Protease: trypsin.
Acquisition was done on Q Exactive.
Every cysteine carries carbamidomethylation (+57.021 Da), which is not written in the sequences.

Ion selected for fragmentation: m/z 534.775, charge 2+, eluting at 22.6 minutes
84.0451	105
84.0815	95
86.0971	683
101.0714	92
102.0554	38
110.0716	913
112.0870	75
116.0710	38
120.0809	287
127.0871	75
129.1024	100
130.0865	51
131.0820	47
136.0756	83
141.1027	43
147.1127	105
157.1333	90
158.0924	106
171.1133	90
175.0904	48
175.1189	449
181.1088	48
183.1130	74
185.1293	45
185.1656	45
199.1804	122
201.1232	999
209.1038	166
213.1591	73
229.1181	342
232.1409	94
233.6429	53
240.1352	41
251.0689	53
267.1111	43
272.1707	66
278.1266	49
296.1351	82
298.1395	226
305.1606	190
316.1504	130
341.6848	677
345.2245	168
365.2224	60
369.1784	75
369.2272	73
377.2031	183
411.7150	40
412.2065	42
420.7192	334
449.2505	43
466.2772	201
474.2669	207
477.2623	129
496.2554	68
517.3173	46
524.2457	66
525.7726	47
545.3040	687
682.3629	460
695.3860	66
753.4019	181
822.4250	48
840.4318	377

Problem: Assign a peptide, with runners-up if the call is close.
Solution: DLSAHAELGR, near certain

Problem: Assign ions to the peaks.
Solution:
84.05	immonium E-H2O
86.10	immonium L/I
102.06	immonium E
110.07	immonium H
112.09	immonium R-NH3
158.09	y1-NH3+
171.11	int LG
175.12	y1+
181.11	int AH-CO
201.12	a2+
209.10	int AH
229.12	b2+
232.14	y2+
278.13	int SAH-H2O
296.14	int SAH
316.15	b3+
341.68	y6++
345.22	y3+
369.18	b4-H2O+
377.20	y7++
411.72	y8-H2O++
412.21	y8-NH3++
420.72	y8++
474.27	y4+
477.26	y9++
524.25	b5+
525.77	precursor-H2O++
545.30	y5+
682.36	y6+
753.40	y7+
822.43	y8-H2O+
840.43	y8+

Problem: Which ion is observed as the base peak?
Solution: Ion: a2+. m/z: 201.1232. Corresponds to the first 2 residues (DL), charge 1+, minus CO.

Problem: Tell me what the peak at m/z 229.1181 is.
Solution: That peak, m/z 229.1181, is b2+: the first 2 residues (DL), charge 1+.